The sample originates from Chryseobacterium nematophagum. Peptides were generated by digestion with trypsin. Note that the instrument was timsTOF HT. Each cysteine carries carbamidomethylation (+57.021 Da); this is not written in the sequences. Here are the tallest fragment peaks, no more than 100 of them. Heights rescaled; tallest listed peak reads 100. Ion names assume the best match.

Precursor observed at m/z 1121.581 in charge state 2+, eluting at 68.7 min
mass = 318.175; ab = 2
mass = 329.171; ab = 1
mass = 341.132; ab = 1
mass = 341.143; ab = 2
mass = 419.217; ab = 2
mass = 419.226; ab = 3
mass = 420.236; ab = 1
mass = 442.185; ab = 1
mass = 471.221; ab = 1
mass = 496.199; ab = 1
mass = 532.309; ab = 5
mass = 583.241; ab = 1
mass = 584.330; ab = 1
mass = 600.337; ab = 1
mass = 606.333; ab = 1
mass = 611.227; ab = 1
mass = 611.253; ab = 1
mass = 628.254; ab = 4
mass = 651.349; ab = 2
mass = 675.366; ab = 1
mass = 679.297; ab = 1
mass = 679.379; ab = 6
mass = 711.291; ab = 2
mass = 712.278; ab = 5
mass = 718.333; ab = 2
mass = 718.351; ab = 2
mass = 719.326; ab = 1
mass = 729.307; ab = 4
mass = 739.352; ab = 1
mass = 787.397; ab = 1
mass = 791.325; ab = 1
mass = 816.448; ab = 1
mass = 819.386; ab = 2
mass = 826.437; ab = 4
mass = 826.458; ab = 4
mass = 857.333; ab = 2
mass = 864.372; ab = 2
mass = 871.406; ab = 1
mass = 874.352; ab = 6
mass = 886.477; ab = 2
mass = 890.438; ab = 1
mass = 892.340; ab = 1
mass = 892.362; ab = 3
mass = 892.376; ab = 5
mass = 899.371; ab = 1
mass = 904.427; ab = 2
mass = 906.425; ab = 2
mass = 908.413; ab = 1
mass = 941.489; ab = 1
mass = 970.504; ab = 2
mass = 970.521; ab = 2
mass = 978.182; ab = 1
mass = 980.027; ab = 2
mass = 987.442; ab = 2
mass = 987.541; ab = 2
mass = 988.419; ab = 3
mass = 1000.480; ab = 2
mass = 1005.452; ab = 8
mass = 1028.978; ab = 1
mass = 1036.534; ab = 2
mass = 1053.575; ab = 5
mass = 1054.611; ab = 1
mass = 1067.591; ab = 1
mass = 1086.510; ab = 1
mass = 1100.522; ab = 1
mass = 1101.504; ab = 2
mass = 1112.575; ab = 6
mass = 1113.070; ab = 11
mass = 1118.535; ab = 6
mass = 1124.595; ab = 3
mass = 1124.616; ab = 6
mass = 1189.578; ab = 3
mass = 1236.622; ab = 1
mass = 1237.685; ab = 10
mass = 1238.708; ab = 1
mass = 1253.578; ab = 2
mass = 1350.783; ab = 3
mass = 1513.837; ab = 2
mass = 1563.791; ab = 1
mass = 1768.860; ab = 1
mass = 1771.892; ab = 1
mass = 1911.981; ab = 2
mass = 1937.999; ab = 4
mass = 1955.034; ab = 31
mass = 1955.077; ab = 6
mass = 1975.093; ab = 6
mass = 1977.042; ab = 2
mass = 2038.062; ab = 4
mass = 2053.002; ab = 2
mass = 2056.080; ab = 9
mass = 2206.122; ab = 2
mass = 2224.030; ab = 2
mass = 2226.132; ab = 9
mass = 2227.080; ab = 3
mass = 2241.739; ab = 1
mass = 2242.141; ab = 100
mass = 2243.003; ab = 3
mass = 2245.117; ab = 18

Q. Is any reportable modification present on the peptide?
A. The answer is no.

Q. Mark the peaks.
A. 318.175: y3+ | 419.226: y4+ | 532.309: y5+ | 679.379: y6+ | 826.437: y7+ | 1053.575: y9+ | 1124.616: y10+ | 1237.685: y11+ | 1350.783: y12+ | 1513.837: y13+ | 1955.034: y17+ | 2056.080: y18+ | 628.254: b6+ | 729.307: b7+ | 892.362: b8+ | 1005.452: b9+ | 1118.535: b10+ | 1189.578: b11+ | 1563.791: b14+ | 1036.534: y9-NH3+ | 1937.999: y17-NH3+ | 2038.062: y18-H2O+ | 496.199: b5-H2O+ | 611.227: b6-NH3+ | 711.291: b7-H2O+ | 712.278: b7-NH3+ | 874.352: b8-H2O+ | 987.442: b9-H2O+ | 988.419: b9-NH3+ | 1100.522: b10-H2O+ | 1101.504: b10-NH3+ | 864.372: a8+ | 1112.575: precursor-H2O++ | 1113.070: precursor-NH3++ | 2242.141: precursor+

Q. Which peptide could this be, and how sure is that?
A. GETPENTYILANLFFLTGNK
Assignment confidence: 0.99

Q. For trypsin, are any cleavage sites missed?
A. No missed sites.

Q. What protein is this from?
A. DUF255 domain-containing protein (D1632_07470, A0A3M7L9K7), residues 340 to 359.

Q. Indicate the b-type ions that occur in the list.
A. b6, b7, b8, b9, b10, b11 and b14.